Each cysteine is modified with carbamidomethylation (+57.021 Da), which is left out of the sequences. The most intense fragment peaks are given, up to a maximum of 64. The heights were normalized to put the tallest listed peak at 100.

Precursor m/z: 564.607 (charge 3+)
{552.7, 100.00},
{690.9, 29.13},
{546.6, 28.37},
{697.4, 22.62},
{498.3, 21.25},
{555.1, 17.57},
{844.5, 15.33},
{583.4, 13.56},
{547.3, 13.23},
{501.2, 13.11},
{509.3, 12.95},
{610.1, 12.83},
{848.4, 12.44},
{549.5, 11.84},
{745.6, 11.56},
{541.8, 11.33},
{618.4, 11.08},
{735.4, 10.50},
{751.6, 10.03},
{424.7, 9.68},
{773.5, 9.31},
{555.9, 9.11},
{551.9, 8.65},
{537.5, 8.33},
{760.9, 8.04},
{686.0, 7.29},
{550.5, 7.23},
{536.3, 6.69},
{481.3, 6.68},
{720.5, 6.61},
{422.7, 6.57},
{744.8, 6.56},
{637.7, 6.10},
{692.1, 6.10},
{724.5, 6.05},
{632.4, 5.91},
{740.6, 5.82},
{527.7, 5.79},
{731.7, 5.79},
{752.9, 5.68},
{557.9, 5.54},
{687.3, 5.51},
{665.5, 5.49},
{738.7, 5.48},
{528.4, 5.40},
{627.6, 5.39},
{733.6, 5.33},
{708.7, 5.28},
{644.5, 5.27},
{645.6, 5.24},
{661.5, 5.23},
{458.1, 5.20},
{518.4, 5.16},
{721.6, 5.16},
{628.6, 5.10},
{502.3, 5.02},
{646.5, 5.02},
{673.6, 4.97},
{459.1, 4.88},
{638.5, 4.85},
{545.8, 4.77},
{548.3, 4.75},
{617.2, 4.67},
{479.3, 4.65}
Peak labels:
ion	m/z
b7++	424.7
b8++	498.3
y4	509.3
b9++	541.8
a5	547.3
b10-H2O++	583.4
y6	697.4
b6	735.4
b13++ or y13-H2O++	773.5
y7	844.5
b7	848.4
Interpretation: QFADICLFSTAQYK 0.99
Molecular formula: C77H114N18O23S
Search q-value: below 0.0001
Residues whose order the peaks leave open: Q1-C6, A11-K14

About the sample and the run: organism=Magallana gigas. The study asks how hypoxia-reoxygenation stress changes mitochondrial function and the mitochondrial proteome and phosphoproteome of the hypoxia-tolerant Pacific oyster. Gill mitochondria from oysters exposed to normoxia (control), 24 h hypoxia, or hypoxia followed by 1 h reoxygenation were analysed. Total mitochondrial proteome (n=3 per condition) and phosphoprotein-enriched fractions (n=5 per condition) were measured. Enzymatic digestion was performed using trypsin. Fragment masses are of low resolution, good to about 0.5 m/z.